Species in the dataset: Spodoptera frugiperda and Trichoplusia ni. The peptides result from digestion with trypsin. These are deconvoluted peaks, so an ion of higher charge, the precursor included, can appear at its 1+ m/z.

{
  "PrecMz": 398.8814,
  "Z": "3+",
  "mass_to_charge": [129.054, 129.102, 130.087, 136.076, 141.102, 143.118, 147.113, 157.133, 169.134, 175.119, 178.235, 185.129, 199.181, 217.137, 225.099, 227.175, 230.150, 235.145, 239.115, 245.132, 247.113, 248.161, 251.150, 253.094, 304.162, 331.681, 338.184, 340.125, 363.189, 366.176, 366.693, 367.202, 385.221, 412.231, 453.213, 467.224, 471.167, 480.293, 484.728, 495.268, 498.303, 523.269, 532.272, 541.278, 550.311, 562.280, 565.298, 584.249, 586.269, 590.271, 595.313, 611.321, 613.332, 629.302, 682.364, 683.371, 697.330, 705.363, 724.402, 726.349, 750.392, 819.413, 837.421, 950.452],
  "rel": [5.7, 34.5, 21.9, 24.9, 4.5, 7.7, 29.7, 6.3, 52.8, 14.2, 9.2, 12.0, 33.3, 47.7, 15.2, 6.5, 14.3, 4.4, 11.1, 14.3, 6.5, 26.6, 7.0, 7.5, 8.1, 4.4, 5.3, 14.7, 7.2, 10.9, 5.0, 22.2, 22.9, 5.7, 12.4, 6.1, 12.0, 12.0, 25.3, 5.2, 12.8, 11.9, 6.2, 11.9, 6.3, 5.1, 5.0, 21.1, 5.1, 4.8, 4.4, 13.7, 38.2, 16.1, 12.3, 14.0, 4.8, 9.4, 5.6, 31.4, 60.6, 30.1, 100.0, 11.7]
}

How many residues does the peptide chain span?
Length: 10 residues.

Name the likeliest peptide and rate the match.
ILMSHDIHTK 0.99

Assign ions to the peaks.
y1-18 129.10
y1-17 130.09
y1 147.11
a2 199.18
int. LM-28 217.14
int. SH 225.10
b2 227.18
y2-18 230.15
int. HT 239.12
int. LM 245.13
y2 248.16
int. IH 251.15
int. HD 253.09
int. SHD 340.13
int. HDI 366.18
y6-18^2 366.69
y3 385.22
int. SHDI 453.21
int. DIHT 467.22
int. MSHD 471.17
y4-18 480.29
y4 498.30
y9-18^2 532.27
y9^2 541.28
y5 613.33
b6 697.33
y6 750.39
y7-18 819.41
y7 837.42
y8-18 950.45